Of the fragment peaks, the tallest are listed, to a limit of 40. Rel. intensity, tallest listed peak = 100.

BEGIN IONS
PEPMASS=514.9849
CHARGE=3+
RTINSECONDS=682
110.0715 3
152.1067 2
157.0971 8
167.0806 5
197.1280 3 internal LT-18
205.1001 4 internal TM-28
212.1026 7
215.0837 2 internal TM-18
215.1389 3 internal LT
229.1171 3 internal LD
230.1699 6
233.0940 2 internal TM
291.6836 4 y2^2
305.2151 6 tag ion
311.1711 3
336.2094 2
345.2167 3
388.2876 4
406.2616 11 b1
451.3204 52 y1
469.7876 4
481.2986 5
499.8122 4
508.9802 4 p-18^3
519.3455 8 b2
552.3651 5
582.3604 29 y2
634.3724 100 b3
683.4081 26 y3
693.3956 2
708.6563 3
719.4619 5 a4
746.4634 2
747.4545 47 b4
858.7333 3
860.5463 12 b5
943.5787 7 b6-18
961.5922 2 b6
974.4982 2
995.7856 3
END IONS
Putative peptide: (tmtpro)-TLDLLTMK(tmtpro) [very high]
Theoretical neutral mass: 1541.9348 Da
Intensity explained: 81%
Backbone bonds with an ion: 7 of 7
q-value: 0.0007
Source protein: Septin-10 (SEPTIN10, Q9P0V9)
Location: 188-195
Taxon: Homo sapiens
Observed mass: 1541.933 Da
Residues the ladder does not order: none

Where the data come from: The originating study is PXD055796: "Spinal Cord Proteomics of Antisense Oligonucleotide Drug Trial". Sample species: Homo sapiens. Recorded for this sample: run type: fraction series; material: spinal cord tissue; extract: high-pH reversed-phase peptide fraction; fraction: 23. Digestion enzyme: trypsin. Fragment spectra were generated by HCD and measured on Orbitrap Astral.